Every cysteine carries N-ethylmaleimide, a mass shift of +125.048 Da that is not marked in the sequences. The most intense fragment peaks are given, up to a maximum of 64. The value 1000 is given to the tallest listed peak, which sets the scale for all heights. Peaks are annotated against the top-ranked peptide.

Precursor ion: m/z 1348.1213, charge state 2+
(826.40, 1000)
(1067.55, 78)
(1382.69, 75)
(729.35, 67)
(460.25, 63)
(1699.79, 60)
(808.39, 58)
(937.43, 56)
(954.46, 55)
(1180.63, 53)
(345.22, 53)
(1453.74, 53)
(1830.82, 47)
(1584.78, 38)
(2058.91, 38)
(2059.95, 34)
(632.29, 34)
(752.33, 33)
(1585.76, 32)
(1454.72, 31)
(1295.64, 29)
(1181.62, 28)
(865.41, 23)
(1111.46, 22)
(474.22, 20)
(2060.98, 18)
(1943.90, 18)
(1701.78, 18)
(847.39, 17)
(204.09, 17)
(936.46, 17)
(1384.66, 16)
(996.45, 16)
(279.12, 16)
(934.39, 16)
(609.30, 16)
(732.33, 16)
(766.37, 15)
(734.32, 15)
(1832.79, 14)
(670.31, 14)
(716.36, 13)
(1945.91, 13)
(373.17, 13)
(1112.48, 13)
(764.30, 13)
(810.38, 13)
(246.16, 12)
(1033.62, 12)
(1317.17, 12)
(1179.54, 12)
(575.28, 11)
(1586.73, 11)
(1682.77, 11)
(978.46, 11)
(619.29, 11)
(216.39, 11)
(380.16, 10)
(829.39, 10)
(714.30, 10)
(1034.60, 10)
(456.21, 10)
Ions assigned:
246.16	y2
279.12	b2
345.22	y3
373.17	internal SGID
380.16	b3
460.25	y4
575.28	y5
619.29	b6-H2O
632.29	y6
729.35	y7
734.32	b7-H2O
752.33	b7
808.39	y8-H2O
826.40	y8
865.41	b8
936.46	y9-H2O
937.43	y9-NH3
954.46	y9
996.45	b9
1067.55	y10
1111.46	b10
1180.63	y11
1295.64	y12
1382.69	y13
1453.74	y14
1584.78	y15
1682.77	y16-NH3
1699.79	y16
1830.82	y17
1943.90	y18
Call: MFTSGIDLMDMASDILQPPGDDVAR
Assignment confidence: confident, 99%
Formula: C114H183N29O40S3
Calculated monoisotopic mass: 2694.2339 Da
Precursor error: -2.2 ppm
Matched intensity: 79%
Protein: Delta(3,5)-Delta(2,4)-dienoyl-CoA isomerase, mitochondrial (Ech1, Q62651)
Position in protein: 112-136
Protein's organism: Rattus norvegicus
Precursor neutral mass: 2694.228 Da

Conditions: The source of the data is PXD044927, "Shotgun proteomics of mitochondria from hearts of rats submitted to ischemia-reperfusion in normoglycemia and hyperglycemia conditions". Source organism: Rattus norvegicus. Conditions of this sample: material: cardiac mitochondria; treatment: ex vivo ischemia-reperfusion; medium: hyperglycemic Krebs-Henseleit buffer. Protein cleavage by trypsin. The data come from Q Exactive HF.